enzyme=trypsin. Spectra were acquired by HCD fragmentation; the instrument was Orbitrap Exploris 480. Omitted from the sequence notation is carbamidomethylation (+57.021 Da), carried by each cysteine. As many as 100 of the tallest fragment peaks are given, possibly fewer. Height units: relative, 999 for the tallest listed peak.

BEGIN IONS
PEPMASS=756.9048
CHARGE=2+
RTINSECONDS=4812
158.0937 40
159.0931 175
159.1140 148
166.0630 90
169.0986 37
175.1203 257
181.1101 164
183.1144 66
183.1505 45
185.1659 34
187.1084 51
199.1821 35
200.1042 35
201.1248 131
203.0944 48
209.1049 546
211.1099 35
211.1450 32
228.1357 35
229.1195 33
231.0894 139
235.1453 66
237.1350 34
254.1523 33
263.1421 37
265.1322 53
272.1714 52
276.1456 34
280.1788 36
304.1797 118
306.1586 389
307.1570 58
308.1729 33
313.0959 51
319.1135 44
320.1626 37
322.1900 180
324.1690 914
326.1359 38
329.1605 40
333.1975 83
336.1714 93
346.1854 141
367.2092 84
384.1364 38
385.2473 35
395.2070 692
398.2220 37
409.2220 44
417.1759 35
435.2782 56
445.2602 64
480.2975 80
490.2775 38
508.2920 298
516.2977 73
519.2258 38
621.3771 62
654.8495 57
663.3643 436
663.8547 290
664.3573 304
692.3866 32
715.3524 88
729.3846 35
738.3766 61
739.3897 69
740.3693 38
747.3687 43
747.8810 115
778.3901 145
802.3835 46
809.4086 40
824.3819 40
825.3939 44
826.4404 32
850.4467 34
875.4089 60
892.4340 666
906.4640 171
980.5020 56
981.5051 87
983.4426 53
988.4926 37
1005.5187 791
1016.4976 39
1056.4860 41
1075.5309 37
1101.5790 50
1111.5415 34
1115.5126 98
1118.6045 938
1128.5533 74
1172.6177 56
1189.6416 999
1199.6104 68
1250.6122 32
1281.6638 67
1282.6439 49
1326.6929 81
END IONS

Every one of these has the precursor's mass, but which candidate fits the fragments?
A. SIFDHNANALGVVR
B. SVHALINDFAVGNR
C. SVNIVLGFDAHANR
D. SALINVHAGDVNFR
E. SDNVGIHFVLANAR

B, peptide SVHALINDFAVGNR. Matches among the b and y ions: 2 for A, 18 for B, 4 for C, 5 for D and 1 for E.

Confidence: very strong, 99%
What each peak is: [(158.0937, "y1-17"), (159.1140, "a2"), (169.0986, "b2-18"), (175.1203, "y1"), (181.1101, "int(HA-28)"), (187.1084, "b2"), (209.1049, "int(HA)"), (228.1357, "int(IN)"), (237.1350, "int(VH)"), (306.1586, "b3-18"), (308.1729, "int(VHA)"), (322.1900, "int(HAL)"), (324.1690, "b3"), (329.1605, "y3-17"), (346.1854, "y3"), (367.2092, "a4"), (395.2070, "b4"), (435.2782, "int(HALI)"), (445.2602, "y4"), (480.2975, "a5"), (490.2775, "b5-18"), (508.2920, "b5"), (516.2977, "y5"), (621.3771, "b6"), (654.8495, "y12-18^2+"), (663.3643, "y6"), (663.8547, "y12^2+"), (664.3573, "y12^2+ isotope"), (778.3901, "y7"), (850.4467, "b8"), (875.4089, "y8-17"), (892.4340, "y8"), (988.4926, "y9-17"), (1005.5187, "y9"), (1101.5790, "y10-17"), (1118.6045, "y10"), (1172.6177, "y11-17"), (1189.6416, "y11"), (1326.6929, "y12")]